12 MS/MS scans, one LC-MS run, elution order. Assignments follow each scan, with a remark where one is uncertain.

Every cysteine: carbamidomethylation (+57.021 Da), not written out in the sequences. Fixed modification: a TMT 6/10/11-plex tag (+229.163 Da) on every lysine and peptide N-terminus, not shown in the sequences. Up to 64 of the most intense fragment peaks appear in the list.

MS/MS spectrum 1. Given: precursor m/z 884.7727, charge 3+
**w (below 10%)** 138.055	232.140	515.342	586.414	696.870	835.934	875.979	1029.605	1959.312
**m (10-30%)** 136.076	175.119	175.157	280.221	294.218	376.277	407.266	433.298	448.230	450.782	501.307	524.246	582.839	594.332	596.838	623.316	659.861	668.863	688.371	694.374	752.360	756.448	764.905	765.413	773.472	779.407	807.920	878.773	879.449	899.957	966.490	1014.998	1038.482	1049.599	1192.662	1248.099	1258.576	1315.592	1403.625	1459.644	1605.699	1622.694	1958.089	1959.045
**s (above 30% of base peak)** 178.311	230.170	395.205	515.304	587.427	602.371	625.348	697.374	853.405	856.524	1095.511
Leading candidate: KPESEYGSGYGGQTEVEYGR at M+1 (confidence 99%)
Annotation:
mz,ion
230.170,tag ion
1095.511,y_10
587.427,b_1
515.304,b_5^2
625.348,b_7^2
697.374,b_9^2
853.405,y_7
395.205,y_3
878.773,prec-NH3^3
623.316,y_5
175.119,y_1
899.957,b_13^2
136.076,Imm-Y
294.218,b_1^2
596.838,b_6^2
1459.644,y_14
1038.482,y_9
668.863,b_8^2
688.371,b_9-H2O^2
407.266,b_3^2
752.360,y_6
659.861,b_8-H2O^2
450.782,b_4^2
1258.576,y_11
1315.592,y_12
1622.694,y_15
1014.998,b_15^2
524.246,y_4
1192.662,b_6
1605.699,y_15-NH3
835.934,b_12^2
1029.605,b_5
232.140,y_2

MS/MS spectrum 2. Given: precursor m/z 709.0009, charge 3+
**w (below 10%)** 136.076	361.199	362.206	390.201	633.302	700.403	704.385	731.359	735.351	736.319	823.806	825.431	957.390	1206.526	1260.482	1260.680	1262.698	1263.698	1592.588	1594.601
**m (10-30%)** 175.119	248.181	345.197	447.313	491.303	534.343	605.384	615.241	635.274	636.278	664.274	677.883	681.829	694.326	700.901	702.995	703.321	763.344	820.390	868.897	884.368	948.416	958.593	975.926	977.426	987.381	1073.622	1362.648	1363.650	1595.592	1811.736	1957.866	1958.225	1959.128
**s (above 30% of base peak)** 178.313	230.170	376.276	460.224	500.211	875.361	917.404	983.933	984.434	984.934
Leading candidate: unidentified

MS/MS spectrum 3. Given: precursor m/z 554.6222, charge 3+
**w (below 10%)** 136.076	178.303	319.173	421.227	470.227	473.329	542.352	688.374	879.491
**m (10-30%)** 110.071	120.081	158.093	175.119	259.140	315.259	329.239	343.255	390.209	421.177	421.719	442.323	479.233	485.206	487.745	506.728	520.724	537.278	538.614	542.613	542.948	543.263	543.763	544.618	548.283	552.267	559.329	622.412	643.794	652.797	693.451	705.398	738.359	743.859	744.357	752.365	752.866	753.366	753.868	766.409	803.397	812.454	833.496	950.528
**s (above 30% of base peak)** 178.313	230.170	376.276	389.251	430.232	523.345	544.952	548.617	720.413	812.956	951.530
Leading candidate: no reliable match

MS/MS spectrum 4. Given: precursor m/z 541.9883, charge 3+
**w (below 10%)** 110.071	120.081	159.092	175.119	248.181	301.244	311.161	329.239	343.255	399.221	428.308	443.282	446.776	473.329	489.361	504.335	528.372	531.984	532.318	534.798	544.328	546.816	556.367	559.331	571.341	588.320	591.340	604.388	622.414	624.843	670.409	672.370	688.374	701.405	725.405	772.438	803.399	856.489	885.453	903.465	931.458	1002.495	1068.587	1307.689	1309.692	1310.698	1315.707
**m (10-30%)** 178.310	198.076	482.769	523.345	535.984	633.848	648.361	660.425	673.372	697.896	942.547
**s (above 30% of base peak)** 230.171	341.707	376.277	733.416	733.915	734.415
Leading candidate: VNILASDGVQK and a sodium ion in place of a proton (+21.982 Da), position not fixed by the fragments (confidence 90%)
Annotation:
mz,ion
230.171,tag ion
376.277,y_1
648.361,y_10^2
660.425,y_4
535.984,prec-H2O^3
329.239,b_1
443.282,b_2
301.244,a_1
556.367,b_3
591.340,y_9^2
528.372,a_3
504.335,y_2
1068.587,y_8
534.798,y_8^2
399.221,y_5^2

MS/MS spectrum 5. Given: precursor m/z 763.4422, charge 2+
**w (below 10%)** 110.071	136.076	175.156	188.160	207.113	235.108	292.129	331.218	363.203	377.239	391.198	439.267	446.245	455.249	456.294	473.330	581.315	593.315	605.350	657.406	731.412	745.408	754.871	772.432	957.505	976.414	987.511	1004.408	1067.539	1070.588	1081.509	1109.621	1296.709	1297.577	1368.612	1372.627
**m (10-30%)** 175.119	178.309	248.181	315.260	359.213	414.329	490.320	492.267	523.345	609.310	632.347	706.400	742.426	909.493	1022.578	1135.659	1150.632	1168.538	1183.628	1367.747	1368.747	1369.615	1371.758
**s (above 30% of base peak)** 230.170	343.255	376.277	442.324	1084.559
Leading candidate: LVPGSNCLPLAR (confidence 99%)
Annotation:
mz,ion
1084.559,y_10
230.170,tag ion
343.255,b_1
442.324,b_2
1183.628,y_11
175.119,y_1
315.260,a_1
414.329,a_2
1070.588,b_8
957.505,b_7
1067.539,y_10-NH3
456.294,y_4
987.511,y_9
439.267,y_4-NH3

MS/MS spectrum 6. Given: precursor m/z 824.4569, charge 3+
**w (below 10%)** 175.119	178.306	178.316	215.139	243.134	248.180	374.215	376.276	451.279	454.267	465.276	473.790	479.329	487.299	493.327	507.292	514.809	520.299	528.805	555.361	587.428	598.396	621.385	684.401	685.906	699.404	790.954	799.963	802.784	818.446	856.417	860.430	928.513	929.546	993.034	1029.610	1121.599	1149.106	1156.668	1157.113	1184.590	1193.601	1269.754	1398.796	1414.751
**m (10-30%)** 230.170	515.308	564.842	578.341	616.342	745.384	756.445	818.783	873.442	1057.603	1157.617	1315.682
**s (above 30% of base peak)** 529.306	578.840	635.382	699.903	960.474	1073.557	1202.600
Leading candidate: KSD[Dehydrated]GTQVLEISQEELAQR (confidence 45%); else KS[Dehydrated]DGTQVLEISQEELAQR (confidence 25%); else KSDGT[Dehydrated]QVLEISQEELAQR (confidence 20%)
Annotation (first sequence):
mz,ion
529.306,b_6^2
578.840,b_7^2
699.903,b_9^2
960.474,y_8
635.382,b_8^2
1202.600,y_10
1073.557,y_9
1315.682,y_11
818.783,prec-NH3^3
873.442,y_7
1057.603,b_6
745.384,y_6
230.170,tag ion
616.342,y_5
756.445,b_10^2
487.299,y_4
175.119,y_1
818.446,prec-H2O^3
1414.751,y_12
1156.668,b_7
465.276,b_5^2
993.034,b_14^2
1398.796,b_9
799.963,b_11^2
374.215,y_3
1184.590,y_10-H2O
790.954,b_11-H2O^2
929.546,b_5
243.134,internal LE
856.417,y_7-NH3
520.299,b_6-H2O^2
928.513,b_13^2
1029.610,a_6
215.139,internal LE-CO
1269.754,b_8
587.428,b_1

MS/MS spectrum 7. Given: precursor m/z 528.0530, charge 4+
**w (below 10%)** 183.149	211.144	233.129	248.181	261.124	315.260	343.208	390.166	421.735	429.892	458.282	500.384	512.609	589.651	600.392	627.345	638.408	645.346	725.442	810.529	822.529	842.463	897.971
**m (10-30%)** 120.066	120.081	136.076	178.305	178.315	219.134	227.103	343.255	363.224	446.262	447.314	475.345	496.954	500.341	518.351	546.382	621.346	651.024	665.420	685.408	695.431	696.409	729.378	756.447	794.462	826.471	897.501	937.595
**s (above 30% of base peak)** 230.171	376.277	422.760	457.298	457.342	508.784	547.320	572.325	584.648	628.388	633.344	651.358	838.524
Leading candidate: IYDKDGDYIGIK plus a sodium ion in place of a proton (+21.982 Da), site not determined (confidence 90%)
Annotation:
mz,ion
376.277,y_1
230.171,tag ion
547.320,b_5^2
508.784,y_7^2
136.076,Imm-Y
496.954,y_9^3
621.346,b_3
343.255,b_1
546.382,y_3
315.260,a_1
822.529,y_5
589.651,y_11^3

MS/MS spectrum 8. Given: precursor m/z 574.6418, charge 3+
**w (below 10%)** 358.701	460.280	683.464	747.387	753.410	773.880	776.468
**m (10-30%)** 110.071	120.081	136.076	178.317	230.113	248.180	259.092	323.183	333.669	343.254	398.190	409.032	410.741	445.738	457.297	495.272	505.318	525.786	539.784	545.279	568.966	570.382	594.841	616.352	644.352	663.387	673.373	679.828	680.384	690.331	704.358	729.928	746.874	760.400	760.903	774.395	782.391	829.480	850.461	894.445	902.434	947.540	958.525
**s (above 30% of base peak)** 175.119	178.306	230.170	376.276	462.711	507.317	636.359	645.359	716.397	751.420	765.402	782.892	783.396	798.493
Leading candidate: INLLDEEVGAGGQR plus a sodium ion in place of a proton (+21.982 Da), site not determined (confidence 90%)
Annotation:
mz,ion
230.170,tag ion
462.711,y_9^2
798.493,b_5
175.119,y_1
570.382,b_3
644.352,y_7
457.297,b_2
568.966,prec-NH3^3
690.331,y_13^2
343.254,b_1
545.279,y_6
398.190,y_8^2
683.464,b_4

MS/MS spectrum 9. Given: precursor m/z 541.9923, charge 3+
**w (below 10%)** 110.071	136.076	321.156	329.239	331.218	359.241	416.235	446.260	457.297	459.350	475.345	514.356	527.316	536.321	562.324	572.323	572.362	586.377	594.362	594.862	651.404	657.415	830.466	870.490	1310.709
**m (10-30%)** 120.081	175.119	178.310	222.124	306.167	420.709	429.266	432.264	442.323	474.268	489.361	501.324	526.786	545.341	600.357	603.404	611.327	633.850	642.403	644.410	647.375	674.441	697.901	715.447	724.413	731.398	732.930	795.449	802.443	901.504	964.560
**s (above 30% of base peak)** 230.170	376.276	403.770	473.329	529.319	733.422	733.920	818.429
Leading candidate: no reliable match

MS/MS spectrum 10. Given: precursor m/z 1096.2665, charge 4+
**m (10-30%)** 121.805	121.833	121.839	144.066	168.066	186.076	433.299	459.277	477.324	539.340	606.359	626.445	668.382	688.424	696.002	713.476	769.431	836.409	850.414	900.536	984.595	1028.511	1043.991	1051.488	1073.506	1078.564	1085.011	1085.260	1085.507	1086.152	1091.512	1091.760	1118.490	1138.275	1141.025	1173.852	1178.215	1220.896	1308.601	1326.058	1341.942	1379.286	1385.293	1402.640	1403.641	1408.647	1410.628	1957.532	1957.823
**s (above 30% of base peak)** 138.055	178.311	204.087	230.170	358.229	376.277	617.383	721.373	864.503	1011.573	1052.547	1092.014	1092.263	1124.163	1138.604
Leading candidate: QTFDESNTEETVTCVLPDREECNRDDFPVEYK at M+1 (confidence 85%); else QTFDESNTEETVTCVLPDREECN[Deamidated]RDDFPVEYK (confidence 5%)
Annotation (first sequence):
mz,ion
1124.163,b_26^3
1011.573,y_6
1092.014,y_15-H2O^2
230.170,tag ion
376.277,y_1
358.229,b_1
721.373,b_4
864.503,y_5
1091.512,prec-H2O^4
696.002,y_14^3
1141.025,y_16-NH3^2
539.340,y_2
1410.628,b_10
850.414,b_5
1091.760,prec-NH3^4
668.382,y_3
1341.942,y_31^3
1220.896,y_28^3
836.409,y_11^2
459.277,b_2
1051.488,b_7

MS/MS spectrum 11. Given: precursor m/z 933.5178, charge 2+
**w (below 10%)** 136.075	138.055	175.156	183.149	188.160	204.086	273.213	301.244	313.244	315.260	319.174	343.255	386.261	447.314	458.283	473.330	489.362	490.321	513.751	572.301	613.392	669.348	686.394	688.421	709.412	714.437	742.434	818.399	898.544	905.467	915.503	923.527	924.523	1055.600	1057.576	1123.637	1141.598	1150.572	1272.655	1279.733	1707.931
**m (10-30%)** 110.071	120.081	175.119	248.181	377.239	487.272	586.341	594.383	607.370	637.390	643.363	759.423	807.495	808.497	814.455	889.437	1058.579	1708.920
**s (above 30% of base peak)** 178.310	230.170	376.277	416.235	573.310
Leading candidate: VEDIQTLEDFAK (confidence 99%)
Annotation:
mz,ion
230.170,tag ion
376.277,y_1
573.310,b_3
814.455,b_5
594.383,y_3
120.081,Imm-F
1272.655,b_9
686.394,b_4
924.523,prec-H2O^2
915.503,b_6
301.244,a_1
447.314,y_2
709.412,y_4
458.283,b_2

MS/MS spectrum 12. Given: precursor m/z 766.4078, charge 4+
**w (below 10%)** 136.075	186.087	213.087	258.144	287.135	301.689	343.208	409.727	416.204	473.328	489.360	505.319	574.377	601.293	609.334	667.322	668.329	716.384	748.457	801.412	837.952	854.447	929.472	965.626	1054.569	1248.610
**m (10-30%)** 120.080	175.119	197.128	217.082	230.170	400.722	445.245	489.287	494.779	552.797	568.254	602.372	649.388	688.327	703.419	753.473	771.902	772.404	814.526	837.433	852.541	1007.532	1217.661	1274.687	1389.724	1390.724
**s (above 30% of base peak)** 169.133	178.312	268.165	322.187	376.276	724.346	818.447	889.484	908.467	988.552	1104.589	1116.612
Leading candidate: TTGLTDAVQTGTGQLN[Deamidated]GIPVALGVMDFR (confidence 90%)
Annotation:
mz,ion
1104.589,y_10
889.484,b_7
988.552,b_8
322.187,y_2
818.447,b_6
724.346,y_6
908.467,y_8
268.165,internal GIP
169.133,internal PV-CO
1116.612,b_9
837.433,y_7
197.128,internal PV
602.372,b_4
120.080,Imm-F
230.170,tag ion
1217.661,b_10
489.287,b_3
175.119,y_1
1274.687,b_11
703.419,b_5
568.254,y_4
1390.724,y_13 iso1
1007.532,y_9
217.082,internal TD
552.797,y_10^2
1389.724,y_13
667.322,y_5
287.135,internal QTG
186.087,internal GQ
609.334,y_11^2
574.377,a_4

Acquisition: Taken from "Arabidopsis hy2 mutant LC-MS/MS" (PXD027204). Sample origin: Arabidopsis thaliana. Proteolysis: trypsin. Run on Orbitrap Fusion Lumos, fragmented with HCD.